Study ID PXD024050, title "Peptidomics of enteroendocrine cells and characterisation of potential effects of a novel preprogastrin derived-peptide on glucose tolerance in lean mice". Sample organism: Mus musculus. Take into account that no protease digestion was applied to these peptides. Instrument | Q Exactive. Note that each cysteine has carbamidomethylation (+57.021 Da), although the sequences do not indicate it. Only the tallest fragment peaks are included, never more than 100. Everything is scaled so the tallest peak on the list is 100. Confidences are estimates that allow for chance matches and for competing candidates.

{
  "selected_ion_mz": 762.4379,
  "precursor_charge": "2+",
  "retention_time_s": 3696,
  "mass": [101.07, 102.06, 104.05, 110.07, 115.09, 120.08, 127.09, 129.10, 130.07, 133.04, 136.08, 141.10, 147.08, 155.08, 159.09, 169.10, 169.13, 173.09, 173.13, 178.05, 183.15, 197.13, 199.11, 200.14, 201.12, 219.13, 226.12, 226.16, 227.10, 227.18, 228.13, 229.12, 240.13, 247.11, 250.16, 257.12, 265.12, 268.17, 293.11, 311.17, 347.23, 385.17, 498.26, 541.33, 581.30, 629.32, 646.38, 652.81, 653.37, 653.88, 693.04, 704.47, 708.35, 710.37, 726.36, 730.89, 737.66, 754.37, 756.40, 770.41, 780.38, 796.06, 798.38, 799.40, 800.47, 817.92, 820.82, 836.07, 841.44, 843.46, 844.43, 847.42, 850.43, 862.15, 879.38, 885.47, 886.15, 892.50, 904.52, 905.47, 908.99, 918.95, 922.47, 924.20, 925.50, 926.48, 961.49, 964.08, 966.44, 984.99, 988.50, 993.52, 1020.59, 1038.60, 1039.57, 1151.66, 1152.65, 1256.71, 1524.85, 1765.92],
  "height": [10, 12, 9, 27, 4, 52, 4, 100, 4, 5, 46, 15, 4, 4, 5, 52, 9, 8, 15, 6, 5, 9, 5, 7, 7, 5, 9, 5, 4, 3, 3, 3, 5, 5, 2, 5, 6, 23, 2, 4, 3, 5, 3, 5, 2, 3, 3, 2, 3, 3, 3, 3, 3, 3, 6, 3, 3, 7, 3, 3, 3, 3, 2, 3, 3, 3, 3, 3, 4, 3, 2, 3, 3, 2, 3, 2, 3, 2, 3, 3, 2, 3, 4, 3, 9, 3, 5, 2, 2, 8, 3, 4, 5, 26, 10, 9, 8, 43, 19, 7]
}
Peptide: APVPASELLDAKILS
ID confidence: 90%
Elemental formula: C69H118N16O22
Calculated monoisotopic mass: 1522.8607 Da
Share of listed intensity explained: 21%
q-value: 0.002
Precursor neutral mass: 1522.861 Da
Stretches of unproven order: A1-P2, P4-L9, A11-I13, L14-S15
Marked peaks: 169.10 is b2, 1256.71 is y12, 268.17 is b3, 141.10 is a2, 102.06 is immonium E, 201.12 is y2-H2O, 219.13 is y2, 993.52 is b10, 653.37 is b13 2+, 646.38 is y6, 250.16 is b3-H2O